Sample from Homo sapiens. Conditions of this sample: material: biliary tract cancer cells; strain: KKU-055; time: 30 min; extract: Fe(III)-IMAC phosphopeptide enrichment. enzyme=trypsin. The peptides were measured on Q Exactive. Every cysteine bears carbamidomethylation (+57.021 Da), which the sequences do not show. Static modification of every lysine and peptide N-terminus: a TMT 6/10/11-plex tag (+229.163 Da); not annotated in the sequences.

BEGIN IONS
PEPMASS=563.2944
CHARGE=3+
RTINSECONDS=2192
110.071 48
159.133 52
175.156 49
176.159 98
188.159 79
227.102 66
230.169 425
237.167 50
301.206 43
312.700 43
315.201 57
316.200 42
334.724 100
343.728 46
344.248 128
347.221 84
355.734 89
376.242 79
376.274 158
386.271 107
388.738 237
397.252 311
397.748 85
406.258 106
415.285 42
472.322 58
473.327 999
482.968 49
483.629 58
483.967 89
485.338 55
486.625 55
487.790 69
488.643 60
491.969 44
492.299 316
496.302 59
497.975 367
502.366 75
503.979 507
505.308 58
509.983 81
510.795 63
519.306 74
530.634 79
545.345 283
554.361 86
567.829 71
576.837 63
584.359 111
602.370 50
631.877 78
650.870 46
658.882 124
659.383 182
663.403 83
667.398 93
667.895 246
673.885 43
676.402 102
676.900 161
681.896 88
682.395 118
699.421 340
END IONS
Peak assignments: y1 376.274; y2 473.327; y2++ 237.167; y3 602.370; y4 699.421; b1 386.271; b2 485.338; y3-H2O 584.359; y4-NH3 682.395; b3-H3PO4 554.361; b4-H3PO4++ 355.734; precursor-H3PO4+++ 530.634; tag ion 230.169
Ranked matches:
1) RVS(+79.97)RT(+79.97)PEPK 99%
Calculated monoisotopic mass: 1686.8625 Da; Precursor error: -0.7 ppm; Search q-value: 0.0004; From protein: Serine/arginine repetitive matrix protein 1 (SRRM1, Q8IYB3); Position in protein: 723-731; Protein's organism: Homo sapiens; Order taken from the database: S3-T5